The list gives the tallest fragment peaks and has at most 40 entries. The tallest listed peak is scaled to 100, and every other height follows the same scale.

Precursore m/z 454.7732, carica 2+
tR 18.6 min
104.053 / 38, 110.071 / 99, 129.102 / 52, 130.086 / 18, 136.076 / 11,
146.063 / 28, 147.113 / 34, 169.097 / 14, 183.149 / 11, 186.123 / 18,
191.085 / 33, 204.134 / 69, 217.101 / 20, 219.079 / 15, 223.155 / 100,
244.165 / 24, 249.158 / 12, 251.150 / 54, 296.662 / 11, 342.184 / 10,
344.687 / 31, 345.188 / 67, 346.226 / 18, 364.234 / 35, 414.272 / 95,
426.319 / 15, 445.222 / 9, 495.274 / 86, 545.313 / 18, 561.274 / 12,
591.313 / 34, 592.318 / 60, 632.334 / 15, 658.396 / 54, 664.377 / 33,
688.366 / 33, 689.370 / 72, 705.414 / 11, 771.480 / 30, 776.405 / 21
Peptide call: HILMPIGK
Confidence: 99%
PTMs: none
Theoretical neutral mass: 907.5313 Da
Precursor mass error: +0.6 ppm
Matched intensity: 59%
Cleavages seen: 6 of 7
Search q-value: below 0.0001
Protein: Glycosyl transferase group 1 (Amuc_0442, B2UNG8)
Taxon: Akkermansia muciniphila
Observed mass: 907.532 Da
Peak assignments: 104.053 (immonium M); 110.071 (immonium H); 129.102 (y1-H2O); 130.086 (y1-NH3); 147.113 (y1); 186.123 (y2-H2O); 204.134 (y2); 223.155 (a2); 251.150 (b2); 342.184 (internal LMP); 346.226 (b3-H2O); 364.234 (b3); 414.272 (y4); 495.274 (b4); 545.313 (y5); 658.396 (y6); 705.414 (b6); 771.480 (y7)

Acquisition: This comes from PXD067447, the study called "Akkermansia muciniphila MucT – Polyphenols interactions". The specimen is from Akkermansia muciniphila ATCC BAA-835. Proteins were subjected to digestion with trypsin. Spectra from Orbitrap Exploris 480, fragmentation method HCD.